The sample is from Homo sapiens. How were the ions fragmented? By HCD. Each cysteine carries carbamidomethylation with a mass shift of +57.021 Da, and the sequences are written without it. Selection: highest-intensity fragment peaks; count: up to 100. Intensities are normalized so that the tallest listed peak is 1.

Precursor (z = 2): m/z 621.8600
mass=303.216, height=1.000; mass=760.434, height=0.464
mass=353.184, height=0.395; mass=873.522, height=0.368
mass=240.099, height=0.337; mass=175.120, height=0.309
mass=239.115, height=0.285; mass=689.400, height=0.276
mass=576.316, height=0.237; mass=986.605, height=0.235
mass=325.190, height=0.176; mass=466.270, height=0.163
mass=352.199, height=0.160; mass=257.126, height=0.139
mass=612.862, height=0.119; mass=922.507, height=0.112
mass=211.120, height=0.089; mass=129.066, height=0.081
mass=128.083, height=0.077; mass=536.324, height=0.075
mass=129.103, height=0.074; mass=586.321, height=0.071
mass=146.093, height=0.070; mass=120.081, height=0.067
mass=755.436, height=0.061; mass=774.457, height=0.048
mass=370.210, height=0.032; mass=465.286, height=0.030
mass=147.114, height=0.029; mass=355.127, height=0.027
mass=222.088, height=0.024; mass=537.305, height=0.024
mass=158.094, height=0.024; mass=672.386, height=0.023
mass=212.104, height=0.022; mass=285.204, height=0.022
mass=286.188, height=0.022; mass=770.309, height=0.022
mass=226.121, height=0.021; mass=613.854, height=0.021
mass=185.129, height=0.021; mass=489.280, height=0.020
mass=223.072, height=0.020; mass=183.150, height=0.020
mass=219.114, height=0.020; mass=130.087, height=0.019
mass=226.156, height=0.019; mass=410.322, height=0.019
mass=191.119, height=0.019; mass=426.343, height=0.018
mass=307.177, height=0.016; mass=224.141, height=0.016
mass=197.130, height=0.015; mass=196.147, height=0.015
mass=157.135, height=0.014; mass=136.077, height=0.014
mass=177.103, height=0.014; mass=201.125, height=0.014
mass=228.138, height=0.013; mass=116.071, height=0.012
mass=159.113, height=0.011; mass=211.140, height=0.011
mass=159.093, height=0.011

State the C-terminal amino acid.
That is arginine (R).

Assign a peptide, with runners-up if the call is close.
QQILALSADKR (confidence 0.90)

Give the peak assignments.
303.22: y2
760.43: y7
353.18: b3-NH3
873.52: y8
240.10: b2-NH3
175.12: y1
239.12: b2-H2O
689.40: y6
576.32: y5
986.61: y9
466.27: b4-NH3
352.20: b3-H2O
257.13: b2
612.86: precursor-H2O²⁺
922.51: b9-H2O
536.32: b5-H2O
370.21: b3
465.29: b4-H2O
537.31: b5-NH3
158.09: y1-NH3
285.20: y2-H2O
286.19: y2-NH3
185.13: int(LA)
489.28: y4
157.14: int(LA-CO)
201.13: int(LS)

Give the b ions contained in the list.
b2 and b3.

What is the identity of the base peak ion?
Ion y2 is the peak at m/z 303.216: the last 2 residues (KR), charge 1+.

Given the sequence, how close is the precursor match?
We calculate m/z 621.8619, so the error is -3.0 ppm.